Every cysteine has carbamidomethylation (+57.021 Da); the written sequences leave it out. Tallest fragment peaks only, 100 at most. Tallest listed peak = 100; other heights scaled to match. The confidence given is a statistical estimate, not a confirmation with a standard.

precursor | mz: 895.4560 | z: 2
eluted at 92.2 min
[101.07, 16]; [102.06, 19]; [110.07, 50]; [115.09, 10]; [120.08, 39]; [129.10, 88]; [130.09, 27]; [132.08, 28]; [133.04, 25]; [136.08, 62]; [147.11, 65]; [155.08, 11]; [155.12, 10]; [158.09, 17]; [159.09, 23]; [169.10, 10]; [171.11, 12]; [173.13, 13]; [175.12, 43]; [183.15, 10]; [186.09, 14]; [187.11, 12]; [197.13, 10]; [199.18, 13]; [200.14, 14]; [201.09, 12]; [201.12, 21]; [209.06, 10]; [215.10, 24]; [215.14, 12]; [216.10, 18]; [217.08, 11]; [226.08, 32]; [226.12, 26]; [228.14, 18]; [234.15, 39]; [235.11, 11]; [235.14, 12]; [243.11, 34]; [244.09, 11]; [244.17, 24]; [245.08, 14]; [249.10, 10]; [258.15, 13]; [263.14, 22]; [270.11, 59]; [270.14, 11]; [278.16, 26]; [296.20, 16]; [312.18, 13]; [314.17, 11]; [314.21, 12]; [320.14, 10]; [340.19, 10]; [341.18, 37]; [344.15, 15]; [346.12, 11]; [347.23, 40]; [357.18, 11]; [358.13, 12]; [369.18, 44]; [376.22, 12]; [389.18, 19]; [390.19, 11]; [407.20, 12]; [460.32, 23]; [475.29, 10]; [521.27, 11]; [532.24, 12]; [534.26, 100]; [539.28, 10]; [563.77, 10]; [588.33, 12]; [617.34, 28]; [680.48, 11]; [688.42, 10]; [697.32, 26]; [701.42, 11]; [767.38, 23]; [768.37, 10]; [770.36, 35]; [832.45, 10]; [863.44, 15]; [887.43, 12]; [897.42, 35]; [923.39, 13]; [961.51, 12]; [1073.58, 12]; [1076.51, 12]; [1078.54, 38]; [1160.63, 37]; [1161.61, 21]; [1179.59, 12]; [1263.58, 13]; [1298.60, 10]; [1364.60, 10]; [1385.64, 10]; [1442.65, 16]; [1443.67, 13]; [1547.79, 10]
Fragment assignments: {"101.07": "imm. Q", "129.10": "y1-18", "130.09": "y1-17", "147.11": "y1", "226.08": "b2-17", "234.15": "y2", "243.11": "b2", "347.23": "y3", "358.13": "b3", "460.32": "y4", "688.42": "y6", "1443.67": "b13", "1547.79": "y14"}
Match: NQDSNTNSQLDLILSK (very likely)
Calculated monoisotopic mass: 1788.8854 Da; Mass error: +6.7 ppm; Intensity explained: 20%; Bond coverage: 7 of 15; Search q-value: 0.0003; Source protein: Emp46p (EMP46, A0A1D8PTF1); Residues: 292-307; Taxon: Candida albicans; Precursor neutral mass: 1788.897 Da; Residues the ladder does not order: N1-Q2, S4-L10, D11-L12

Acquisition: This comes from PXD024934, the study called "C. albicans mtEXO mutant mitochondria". Taxonomy: Candida albicans. Protein digestion was performed with trypsin. Instrument: LTQ Orbitrap Elite (fragmentation by HCD).